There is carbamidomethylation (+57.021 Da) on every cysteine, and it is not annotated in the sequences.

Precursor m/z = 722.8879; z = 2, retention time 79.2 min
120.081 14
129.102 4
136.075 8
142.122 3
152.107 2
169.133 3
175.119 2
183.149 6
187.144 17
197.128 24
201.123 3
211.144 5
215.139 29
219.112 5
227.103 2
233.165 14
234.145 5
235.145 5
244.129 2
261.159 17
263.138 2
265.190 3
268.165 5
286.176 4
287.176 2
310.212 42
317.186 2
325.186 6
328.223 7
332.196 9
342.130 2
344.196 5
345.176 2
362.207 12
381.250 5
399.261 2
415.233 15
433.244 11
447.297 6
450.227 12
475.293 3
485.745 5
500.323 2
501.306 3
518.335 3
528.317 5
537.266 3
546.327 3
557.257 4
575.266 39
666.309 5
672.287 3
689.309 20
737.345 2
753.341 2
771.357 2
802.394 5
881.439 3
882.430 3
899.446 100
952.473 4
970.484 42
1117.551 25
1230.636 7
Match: LTLFAPINPDESK (very strong, 99%)
Modified residues: none
Elemental formula: C66H105N15O21
Theoretical neutral mass: 1443.7609 Da
Precursor error: +0.2 ppm
Share of listed intensity explained: 86%
Cleavages seen: 8 of 12
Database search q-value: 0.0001
Organism: Giardia intestinalis
Order taken from the database: L1-T2, P9-E11, S12-K13
Fragment annotation: 120.081: Imm-F, 129.102: y1-H2O, 183.149: int. PI-CO, 187.144: a2, 197.128: b2-H2O, 211.144: int. PI, 215.139: b2, 219.112: int. FA, 233.165: int. LF-CO, 234.145: y2, 261.159: int. LF, 310.212: b3-H2O, 325.186: int. PIN, 328.223: b3, 332.196: int. LFA, 342.130: int. PDE, 344.196: int. TLF-H2O, 345.176: y3-H2O, 362.207: int. TLF, 433.244: int. TLFA, 447.297: a4, 450.227: y8²⁺, 475.293: b4, 485.745: y9²⁺, 518.335: a5, 528.317: b5-H2O, 537.266: int. PINPD, 546.327: b5, 557.257: y5-H2O, 575.266: y5, 666.309: int. PINPDE, 672.287: y6-NH3, 689.309: y6, 802.394: y7, 881.439: y8-H2O, 899.446: y8, 952.473: y9-H2O, 970.484: y9, 1117.551: y10, 1230.636: y11

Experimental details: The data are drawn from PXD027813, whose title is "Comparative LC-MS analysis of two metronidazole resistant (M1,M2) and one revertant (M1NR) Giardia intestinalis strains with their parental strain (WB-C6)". Source organism: Giardia lamblia ATCC 50803. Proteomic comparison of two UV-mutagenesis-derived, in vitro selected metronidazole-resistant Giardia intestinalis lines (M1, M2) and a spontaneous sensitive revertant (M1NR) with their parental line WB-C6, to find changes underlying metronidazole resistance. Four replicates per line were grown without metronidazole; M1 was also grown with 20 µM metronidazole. Sample conditions: material: trophozoite cells; medium: TYI-S-33; strain: WB-C6; genotype: parental, metronidazole sensitive. Peptides were produced with trypsin as the protease. Fragmentation was carried out by HCD, with Q Exactive Plus as the instrument.